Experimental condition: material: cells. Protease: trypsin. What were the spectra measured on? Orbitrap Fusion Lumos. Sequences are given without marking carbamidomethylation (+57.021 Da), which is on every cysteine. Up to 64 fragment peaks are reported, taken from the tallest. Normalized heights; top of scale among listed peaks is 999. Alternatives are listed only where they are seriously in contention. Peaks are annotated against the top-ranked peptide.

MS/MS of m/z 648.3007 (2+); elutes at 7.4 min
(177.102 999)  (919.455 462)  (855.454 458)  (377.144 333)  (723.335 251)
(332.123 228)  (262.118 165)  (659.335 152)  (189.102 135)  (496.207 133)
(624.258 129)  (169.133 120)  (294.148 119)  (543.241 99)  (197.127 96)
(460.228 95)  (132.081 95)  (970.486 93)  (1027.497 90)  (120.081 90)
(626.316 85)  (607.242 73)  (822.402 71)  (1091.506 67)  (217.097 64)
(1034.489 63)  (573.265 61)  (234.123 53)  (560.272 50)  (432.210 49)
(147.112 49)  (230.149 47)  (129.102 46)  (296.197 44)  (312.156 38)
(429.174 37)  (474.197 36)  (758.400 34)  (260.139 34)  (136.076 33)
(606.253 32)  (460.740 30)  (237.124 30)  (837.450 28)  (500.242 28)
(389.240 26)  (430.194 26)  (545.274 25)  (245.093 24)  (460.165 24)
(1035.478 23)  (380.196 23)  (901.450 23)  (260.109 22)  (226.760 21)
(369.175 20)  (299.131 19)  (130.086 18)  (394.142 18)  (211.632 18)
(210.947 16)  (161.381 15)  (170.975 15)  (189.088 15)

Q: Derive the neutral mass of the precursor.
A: It is 1294.587 Da, since (m/z − 1.00728) × 2 gives that value.

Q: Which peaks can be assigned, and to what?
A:
147.112: y1 +K
294.148: y2 +M(ox)
496.207: y4 +SD
624.258: y5 +Q
723.335: y6 +V
822.402: y7 +V
919.455: y8 +P
460.228: y8^2
1034.489: y9 +D
262.118: b2 +FN
377.144: b3 +D
474.197: b4 +P
573.265: b5 +V
129.102: y1-H2O
130.086: y1-NH3
230.149: y2-CH4SO
432.210: y4-CH4SO
606.253: y5-H2O
607.242: y5-NH3
659.335: y6-CH4SO
758.400: y7-CH4SO
855.454: y8-CH4SO
901.450: y8-H2O
970.486: y9-CH4SO
245.093: b2-NH3
234.123: a2
545.274: a5
296.197: int(PVV)
312.156: int(DPV)
430.194: int(VQSD)
626.316: int(PVVQSD)
120.081: immonium F

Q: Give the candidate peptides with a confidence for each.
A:
1. FNDPVVQSDM(ox)K (0.99)